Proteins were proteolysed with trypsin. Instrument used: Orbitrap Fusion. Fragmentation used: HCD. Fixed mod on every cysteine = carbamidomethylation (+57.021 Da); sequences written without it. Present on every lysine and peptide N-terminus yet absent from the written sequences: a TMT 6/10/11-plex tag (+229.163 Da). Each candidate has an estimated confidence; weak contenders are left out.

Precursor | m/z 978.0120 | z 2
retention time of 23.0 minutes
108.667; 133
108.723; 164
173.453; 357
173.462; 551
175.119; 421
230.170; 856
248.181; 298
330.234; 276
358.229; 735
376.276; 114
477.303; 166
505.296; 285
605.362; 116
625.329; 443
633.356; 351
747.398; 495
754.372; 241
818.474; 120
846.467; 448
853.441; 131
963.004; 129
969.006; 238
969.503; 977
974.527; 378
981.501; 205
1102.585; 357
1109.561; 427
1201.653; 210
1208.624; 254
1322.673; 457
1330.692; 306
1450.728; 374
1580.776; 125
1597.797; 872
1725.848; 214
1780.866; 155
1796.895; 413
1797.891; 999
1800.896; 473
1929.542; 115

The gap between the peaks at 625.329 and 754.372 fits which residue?
Gap: 129.043 | Match: glutamate (E) | Residue mass: 129.043

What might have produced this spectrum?
- QFQNVQQVEYSSIR (confident, 99%)

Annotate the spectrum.
y1 at 175.119; whole tag at 230.170; a1 at 330.234; b1 at 358.229; a2 at 477.303; b2 at 505.296; a3 at 605.362; y5 at 625.329; b3 at 633.356; b4 at 747.398; y6 at 754.372; a5 at 818.474; b5 at 846.467; y7 at 853.441; p-H2O++ at 969.006; p-NH3++ at 969.503; b6 at 974.527; y8 at 981.501; b7 at 1102.585; y9 at 1109.561; b8 at 1201.653; y10 at 1208.624; y11 at 1322.673; b9 at 1330.692; y12 at 1450.728; b11 at 1580.776; y13 at 1597.797

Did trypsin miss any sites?
It has none.

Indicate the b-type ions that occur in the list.
b1, b2, b3, b4, b5, b6, b7, b8, b9 and b11.